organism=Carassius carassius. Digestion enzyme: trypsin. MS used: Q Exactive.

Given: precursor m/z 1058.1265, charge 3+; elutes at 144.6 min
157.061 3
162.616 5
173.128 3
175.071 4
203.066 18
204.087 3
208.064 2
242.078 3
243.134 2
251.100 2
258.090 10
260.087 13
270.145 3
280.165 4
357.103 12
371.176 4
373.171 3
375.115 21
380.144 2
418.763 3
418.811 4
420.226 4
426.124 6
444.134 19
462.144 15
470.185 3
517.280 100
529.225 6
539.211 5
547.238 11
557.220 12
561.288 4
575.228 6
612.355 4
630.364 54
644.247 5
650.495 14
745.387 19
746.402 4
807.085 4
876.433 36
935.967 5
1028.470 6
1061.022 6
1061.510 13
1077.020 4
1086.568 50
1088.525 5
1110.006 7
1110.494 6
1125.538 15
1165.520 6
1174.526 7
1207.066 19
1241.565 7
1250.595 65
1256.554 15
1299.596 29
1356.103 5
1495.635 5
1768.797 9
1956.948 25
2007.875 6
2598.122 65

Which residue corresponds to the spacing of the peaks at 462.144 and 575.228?
A residue mass of 113.084, that of leucine or isoleucine (L/I), matches the observed gap of 113.084.

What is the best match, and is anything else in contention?
SDGDSISYEYSSLKEEES[Phospho]PIMDLPC[Carbamidomethyl]LK
Confidence: near certain, 98%

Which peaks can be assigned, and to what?
175.07 -> a2 | 203.07 -> b2 | 242.08 -> b3-H2O | 251.10 -> internal SY | 258.09 -> internal PC[Carbamidomethyl] | 260.09 -> b3 | 357.10 -> b4-H2O | 371.18 -> internal LPC[Carbamidomethyl] | 373.17 -> internal GDSI | 375.12 -> b4 | 380.14 -> internal SYE | 420.23 -> y3 | 444.13 -> b5-H2O | 462.14 -> b5 | 517.28 -> y4 | 547.24 -> a6 | 557.22 -> b6-H2O | 575.23 -> b6 | 630.36 -> y5 | 644.25 -> b7-H2O | 745.39 -> y6 | 876.43 -> y7 | 935.97 -> y16-H3PO4++ | 1028.47 -> y17++ | 1061.02 -> y18-H3PO4++ | 1086.57 -> y9 | 1110.01 -> y18++ | 1125.54 -> y19-H3PO4++ | 1165.52 -> b21-H3PO4++ | 1174.53 -> y19++ | 1207.07 -> y20-H3PO4++ | 1250.60 -> y21-H3PO4++ | 1356.10 -> y22++ | 1768.80 -> y14 | 2598.12 -> y21